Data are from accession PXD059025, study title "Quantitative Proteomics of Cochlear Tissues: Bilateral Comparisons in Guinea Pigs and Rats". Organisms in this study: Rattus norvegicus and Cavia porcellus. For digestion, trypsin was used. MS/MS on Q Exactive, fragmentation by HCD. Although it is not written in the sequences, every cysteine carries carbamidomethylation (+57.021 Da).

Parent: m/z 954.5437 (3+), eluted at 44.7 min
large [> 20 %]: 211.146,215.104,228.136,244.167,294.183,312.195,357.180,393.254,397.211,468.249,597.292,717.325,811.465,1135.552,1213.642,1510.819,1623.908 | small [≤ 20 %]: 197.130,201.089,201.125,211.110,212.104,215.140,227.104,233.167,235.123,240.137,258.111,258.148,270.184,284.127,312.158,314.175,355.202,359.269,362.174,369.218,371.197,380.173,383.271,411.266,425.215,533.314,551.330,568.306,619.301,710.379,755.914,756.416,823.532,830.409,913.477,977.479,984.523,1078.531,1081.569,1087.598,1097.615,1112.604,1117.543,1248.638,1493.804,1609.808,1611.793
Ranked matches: {"VQELSLSAPLTVLPTVTCEHTIAILR": "60%", "other": "40%"}
Peak assignments: y13 = 1510.82, PLT-H2O internal = 294.18, b2 = 228.14, y10 = 1213.64, b3 = 357.18, y14 = 1623.91, PLT internal = 312.20, PLTV internal = 411.27, LSAP internal = 369.22, y13 2+ 13C = 756.42, y13 2+ = 755.91, y9 = 1112.60, y13-NH3 = 1493.80, b2-NH3 = 211.11, QEL internal = 371.20